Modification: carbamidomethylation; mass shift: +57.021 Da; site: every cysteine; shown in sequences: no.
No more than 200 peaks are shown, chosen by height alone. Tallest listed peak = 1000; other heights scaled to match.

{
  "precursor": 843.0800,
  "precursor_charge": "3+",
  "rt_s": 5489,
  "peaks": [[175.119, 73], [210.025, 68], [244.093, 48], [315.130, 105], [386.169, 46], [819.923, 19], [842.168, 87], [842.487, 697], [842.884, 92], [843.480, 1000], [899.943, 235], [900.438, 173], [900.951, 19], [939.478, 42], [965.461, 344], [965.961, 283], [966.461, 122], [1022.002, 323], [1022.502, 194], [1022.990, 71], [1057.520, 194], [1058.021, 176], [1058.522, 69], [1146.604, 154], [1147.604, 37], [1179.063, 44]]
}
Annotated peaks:
965.461  y16²⁺
1022.002  y17²⁺
965.961  y16²⁺+i
899.943  y15²⁺
1057.520  y18²⁺
1022.502  y17²⁺+i
1058.021  y18²⁺+i
900.438  y15²⁺+i
1146.604  y10
966.461  y16²⁺+2i
315.130  internal ADQ
175.119  y1
1058.522  y18²⁺+2i
244.093  internal DQ
386.169  internal ADQA
1179.063  y20²⁺
1147.604  y10+i
819.923  y14²⁺
Proposed peptides:
1. VADQALMCVQQHPVHSHLVSDR (90%)
Mods: only the fixed ones; Formula: C106H171N35O33S2; Bond coverage: 8 of 21; Protein: L-serine ammonia-lyase (PP_2930, Q88IR9)

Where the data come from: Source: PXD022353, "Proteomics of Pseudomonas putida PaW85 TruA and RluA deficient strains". Sampled organism(s): Pseudomonas putida KT2440. The sample: strain: PaW85 (KT2440 isogenic); material: whole cells; genotype: wild type; medium: M9 glucose + casamino acids; time: mid-log phase. Proteins were digested with trypsin. Analysis was carried out on LTQ Orbitrap XL.